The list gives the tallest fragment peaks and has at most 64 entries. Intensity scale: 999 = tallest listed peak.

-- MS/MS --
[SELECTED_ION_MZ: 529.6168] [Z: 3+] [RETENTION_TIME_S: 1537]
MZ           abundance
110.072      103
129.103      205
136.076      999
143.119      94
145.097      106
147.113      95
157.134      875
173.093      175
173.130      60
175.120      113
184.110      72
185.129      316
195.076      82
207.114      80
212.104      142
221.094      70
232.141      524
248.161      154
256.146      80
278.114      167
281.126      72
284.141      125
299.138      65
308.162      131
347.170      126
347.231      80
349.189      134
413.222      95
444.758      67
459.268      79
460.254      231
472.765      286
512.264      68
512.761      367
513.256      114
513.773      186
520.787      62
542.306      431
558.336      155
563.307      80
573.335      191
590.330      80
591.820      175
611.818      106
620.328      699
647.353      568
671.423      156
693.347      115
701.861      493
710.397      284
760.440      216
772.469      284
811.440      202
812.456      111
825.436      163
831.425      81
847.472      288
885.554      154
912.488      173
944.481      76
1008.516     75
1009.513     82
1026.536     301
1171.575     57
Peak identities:
m/z 110.07: imm H
m/z 136.08: imm Y
m/z 157.13: a2
m/z 175.12: y1
m/z 185.13: b2
m/z 221.09: internal YG
m/z 232.14: y2
m/z 278.11: internal YGG
m/z 347.17: y3
m/z 460.25: y4
m/z 513.77: y9++
m/z 563.31: y10++
m/z 573.34: y5
m/z 591.82: y11++
m/z 611.82: y12-NH3++
m/z 620.33: y12++
m/z 693.35: y13-NH3++
m/z 701.86: y13++
m/z 710.40: y6
m/z 811.44: y7
m/z 912.49: y8
m/z 1008.52: y9-H2O
m/z 1009.51: y9-NH3
m/z 1026.54: y9
Putative peptide: ALYGGVNTTHILDGR
P(correct): 0.99
Modified residues: none
Formula: C69H111N21O22
Calculated monoisotopic mass: 1585.8213 Da
Matched intensity: 53%
Backbone bonds with an ion: 13 of 14
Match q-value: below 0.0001
Precursor neutral mass: 1585.829 Da
Apparently also in the isolation window: ATLTLVQVGR (2+, m/z 529.32): b2 173.09, y4 459.27, y5 558.34, y6 671.42, y7 772.47, y8 885.55

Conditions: Source organism: Desulfofundulus sp. TPOSR. Recorded for this sample: strain: TPOSR (DSM 110707); genome: GCF_011393055.1; material: cells; treatment: lactate (20 mM) as electron donor; time: mid-exponential phase. Enzyme used for proteolysis: trypsin. Measured on Orbitrap Exploris 480 (HCD).